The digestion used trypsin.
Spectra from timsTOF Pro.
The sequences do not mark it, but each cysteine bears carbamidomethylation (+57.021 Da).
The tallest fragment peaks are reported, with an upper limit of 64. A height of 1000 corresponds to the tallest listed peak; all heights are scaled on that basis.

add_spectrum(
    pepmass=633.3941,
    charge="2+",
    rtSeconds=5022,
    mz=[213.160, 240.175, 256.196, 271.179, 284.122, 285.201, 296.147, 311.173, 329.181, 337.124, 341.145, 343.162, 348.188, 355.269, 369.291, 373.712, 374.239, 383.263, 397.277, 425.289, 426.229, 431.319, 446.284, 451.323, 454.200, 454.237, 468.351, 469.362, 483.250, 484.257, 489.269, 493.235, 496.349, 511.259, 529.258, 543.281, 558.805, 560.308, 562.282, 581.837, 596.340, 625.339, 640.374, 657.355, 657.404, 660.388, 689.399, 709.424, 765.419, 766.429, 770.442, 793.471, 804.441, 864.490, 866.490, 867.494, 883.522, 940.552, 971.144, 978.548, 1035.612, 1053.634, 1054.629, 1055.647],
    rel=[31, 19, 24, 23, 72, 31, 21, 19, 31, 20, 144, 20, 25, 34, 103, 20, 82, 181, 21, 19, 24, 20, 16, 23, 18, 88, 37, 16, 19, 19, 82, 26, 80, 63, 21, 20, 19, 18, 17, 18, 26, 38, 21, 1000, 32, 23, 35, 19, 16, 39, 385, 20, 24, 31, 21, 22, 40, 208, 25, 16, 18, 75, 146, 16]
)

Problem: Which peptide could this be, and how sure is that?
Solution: IVLGLIPADGIGK (confidence 0.99)

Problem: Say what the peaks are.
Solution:
mz,ion
213.160,b2
284.122,internal PAD
329.181,y7++
341.145,internal PADG
343.162,internal DGIG
355.269,a4
374.239,y4
383.263,b4
468.351,a5
489.269,y5
496.349,b5
543.281,y6-NH3
560.308,y6
657.355,y7
770.442,y8
866.490,y9-NH3
867.494,y9-NH3 iso1
883.522,y9
940.552,y10
1035.612,y11-H2O
1053.634,y11

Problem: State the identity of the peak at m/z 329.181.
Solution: Ion y7++ is the peak at m/z 329.181: the last 7 residues (PADGIGK), charge 2+.

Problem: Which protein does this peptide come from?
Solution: Homoisocitrate dehydrogenase (lys12, O14104), residues 7 to 19.